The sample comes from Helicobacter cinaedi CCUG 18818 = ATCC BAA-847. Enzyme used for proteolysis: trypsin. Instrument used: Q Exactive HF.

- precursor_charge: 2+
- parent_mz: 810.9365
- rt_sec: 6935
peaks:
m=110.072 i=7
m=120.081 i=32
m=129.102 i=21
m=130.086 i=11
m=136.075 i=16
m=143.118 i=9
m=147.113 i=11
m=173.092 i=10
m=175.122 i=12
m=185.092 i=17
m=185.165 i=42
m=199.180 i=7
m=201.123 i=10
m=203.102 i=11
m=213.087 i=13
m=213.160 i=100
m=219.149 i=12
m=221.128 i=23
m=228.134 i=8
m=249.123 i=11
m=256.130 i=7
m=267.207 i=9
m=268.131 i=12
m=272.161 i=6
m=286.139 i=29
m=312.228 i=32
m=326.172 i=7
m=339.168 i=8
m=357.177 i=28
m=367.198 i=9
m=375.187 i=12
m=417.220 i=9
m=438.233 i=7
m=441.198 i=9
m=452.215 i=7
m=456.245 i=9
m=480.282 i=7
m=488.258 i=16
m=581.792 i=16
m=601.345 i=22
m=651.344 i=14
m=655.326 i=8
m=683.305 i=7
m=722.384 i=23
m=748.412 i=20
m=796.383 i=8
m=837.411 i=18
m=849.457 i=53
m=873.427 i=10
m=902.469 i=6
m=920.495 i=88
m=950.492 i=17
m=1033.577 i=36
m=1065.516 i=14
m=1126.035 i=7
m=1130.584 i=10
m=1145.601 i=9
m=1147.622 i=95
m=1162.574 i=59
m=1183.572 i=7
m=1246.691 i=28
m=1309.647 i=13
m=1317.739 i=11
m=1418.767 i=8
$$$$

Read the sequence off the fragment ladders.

Precursor m/z 810.9365 at 2+ works out to 1619.858 Da neutral mass.

y series | from C-terminus | start H2O + H+ (19.018):
y1 175.122: +156.104 = R
y 417.220: +242.098 = a gap that fits N + Q (order open)
y 488.258: +71.038 = A
y 601.345: +113.087 = L/I
y 748.412: +147.067 = F
y 849.457: +101.045 = T
y 920.495: +71.038 = A
y 1033.577: +113.082 = L/I
y 1147.622: +114.045 = N
y 1246.691: +99.069 = V
y 1317.739: +71.048 = A
y 1418.767: +101.028 = T
Subtracting the last y ion from MH+: 202.10 = a mass that would fit T + T

b series, N-terminal residue first, counted from a proton (1.007):
b2 203.102: +202.095 = a gap that fits A + M, or T + T (order open)
b4 375.187: +172.085 = a gap that fits A + T (order open)

Sequence with mass gaps: {202.095}TAVNLATFLA{242.098}R. Read L as L or I.

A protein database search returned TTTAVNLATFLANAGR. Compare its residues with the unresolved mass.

The gap of 202.095 is TT, calculated 202.095.
The gap of 242.098 is NAG, calculated 242.102.
Calculated mass 1619.863 Da; observed 1619.858 Da.

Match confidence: secure, 99%
Fragment ions: immonium F at 120.08 | internal-TA at 173.09 | y1 at 175.12 | b2-H2O at 185.09 | b2 at 203.10 | internal-TF-CO at 221.13 | internal-NL at 228.13 | internal-TF at 249.12 | internal-TAV at 272.16 | b3-H2O at 286.14 | b4-H2O at 357.18 | b4 at 375.19 | y4 at 417.22 | b5-H2O at 456.25 | y5 at 488.26 | y6 at 601.35 | y7 at 748.41 | y8 at 849.46 | y9 at 920.50 | y10 at 1033.58 | y11-NH3 at 1130.58 | y11 at 1147.62 | y12 at 1246.69 | y13 at 1317.74 | y14 at 1418.77